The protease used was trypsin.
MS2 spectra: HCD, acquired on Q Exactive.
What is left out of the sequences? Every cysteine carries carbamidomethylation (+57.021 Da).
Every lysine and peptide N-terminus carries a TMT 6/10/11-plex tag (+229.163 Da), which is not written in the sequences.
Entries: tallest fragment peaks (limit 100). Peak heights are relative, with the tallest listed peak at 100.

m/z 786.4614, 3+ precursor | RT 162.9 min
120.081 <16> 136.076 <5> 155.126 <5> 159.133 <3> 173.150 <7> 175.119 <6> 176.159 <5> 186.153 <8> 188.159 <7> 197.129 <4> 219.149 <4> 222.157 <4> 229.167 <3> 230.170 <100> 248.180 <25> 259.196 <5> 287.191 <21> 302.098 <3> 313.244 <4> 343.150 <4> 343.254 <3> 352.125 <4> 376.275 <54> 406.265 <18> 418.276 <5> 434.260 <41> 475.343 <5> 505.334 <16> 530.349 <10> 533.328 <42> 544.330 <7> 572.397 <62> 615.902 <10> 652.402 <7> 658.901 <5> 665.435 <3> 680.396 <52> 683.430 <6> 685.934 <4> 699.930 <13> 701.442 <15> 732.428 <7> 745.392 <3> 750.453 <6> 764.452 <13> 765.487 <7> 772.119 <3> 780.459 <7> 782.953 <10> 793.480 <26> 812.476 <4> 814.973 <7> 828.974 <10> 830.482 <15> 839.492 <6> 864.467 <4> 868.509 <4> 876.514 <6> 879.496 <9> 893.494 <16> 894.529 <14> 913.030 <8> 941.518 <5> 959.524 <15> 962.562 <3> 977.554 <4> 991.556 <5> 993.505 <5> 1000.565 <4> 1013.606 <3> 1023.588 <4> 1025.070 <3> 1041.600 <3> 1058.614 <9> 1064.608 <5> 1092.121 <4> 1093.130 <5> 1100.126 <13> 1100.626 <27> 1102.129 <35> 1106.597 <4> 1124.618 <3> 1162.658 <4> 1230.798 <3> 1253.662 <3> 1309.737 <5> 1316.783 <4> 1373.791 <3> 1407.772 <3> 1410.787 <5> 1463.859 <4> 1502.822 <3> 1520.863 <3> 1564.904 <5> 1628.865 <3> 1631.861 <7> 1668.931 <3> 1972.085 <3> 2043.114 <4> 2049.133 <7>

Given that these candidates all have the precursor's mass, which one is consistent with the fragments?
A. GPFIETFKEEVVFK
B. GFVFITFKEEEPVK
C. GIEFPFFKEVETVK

Chosen: B (GFVFITFKEEEPVK).

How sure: near certain
Fragment matches: 230.17 (tag ion), 572.40 (y3), 376.28 (y1), 680.40 (b4), 533.33 (b3), 434.26 (b2), 793.48 (b5), 287.19 (b1), 406.27 (a2), 893.49 (b11++), 120.08 (imm. F), 505.33 (a3), 830.48 (y5), 959.52 (y6), 701.44 (y4), 894.53 (b6), 764.45 (b9++), 699.93 (b8++), 828.97 (b10++), 782.95 (y9++), 913.03 (y11++), 732.43 (y8++), 652.40 (a4), 780.46 (precursor-H2O+++), 765.49 (a5), 876.51 (b6-H2O), 839.49 (y10++), 683.43 (y4-H2O), 475.34 (y2), 941.52 (y6-H2O), 658.90 (y7++), 259.20 (a1), 1564.90 (y9), 991.56 (b13++), 1463.86 (y8), 1316.78 (y7), 812.48 (y5-H2O), 197.13 (internal PV), 1023.59 (b7-H2O), 745.39 (internal KEEE), 962.56 (y12++), 1041.60 (b7), 1013.61 (a7)